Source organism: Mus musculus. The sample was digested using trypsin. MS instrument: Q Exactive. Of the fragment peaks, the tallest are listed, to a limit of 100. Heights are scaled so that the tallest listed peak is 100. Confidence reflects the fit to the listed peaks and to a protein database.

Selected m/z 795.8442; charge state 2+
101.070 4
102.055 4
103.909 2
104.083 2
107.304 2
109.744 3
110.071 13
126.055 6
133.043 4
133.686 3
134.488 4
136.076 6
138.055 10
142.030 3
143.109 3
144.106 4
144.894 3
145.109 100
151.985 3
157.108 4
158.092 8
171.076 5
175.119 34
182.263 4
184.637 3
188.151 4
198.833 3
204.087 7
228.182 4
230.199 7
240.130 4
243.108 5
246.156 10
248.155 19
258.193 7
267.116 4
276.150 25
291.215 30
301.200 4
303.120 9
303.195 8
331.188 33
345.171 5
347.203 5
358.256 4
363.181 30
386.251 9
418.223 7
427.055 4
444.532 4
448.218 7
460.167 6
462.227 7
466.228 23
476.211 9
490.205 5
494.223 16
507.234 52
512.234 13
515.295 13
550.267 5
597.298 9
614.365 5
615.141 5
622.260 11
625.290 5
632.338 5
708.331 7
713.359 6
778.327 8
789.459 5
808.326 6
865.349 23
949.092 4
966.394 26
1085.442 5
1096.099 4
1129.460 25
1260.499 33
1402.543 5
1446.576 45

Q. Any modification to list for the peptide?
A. Yes - an iTRAQ 4-plex tag on the N-terminus and carbamidomethylation on C9.

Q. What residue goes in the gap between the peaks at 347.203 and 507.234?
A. Peak-to-peak difference 160.031; matches cysteine (C) with carbamidomethylation, residue mass 160.031.

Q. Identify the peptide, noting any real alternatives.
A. [+144.1021]-WMYTGGEDC[+57.0215]TAR
Reliability: 0.99

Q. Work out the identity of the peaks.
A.
175.119 y1
246.156 y2
347.203 y3
507.234 y4
622.260 y5
808.326 y7
865.349 y8
966.394 y9
1129.460 y10
1260.499 y11
331.188 b1
462.227 b2
625.290 b3
157.108 y1-H2O
158.092 y1-NH3
490.205 y4-NH3
708.331 b4-H2O
303.195 a1
597.298 a3
102.055 E immonium
133.043 C(cam) immonium
136.076 Y immonium
145.109 whole tag